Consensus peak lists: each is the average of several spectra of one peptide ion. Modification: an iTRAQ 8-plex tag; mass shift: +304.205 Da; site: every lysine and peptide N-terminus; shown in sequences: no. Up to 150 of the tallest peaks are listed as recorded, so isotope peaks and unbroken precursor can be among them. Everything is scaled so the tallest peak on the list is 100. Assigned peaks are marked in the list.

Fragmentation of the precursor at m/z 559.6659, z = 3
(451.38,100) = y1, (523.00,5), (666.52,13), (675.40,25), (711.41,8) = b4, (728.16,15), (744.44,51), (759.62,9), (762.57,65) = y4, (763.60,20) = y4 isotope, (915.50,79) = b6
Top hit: YGVSGFPTLK [90%]
Monoisotopic mass: 1675.9759 Da
Order not fixed by the main ion series: Y1-S4, G5-F6, P7-L9

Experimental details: The sample comes from Arabidopsis thaliana. Fragmentation by CID. The fragment scans are low resolution (about ±0.5 m/z).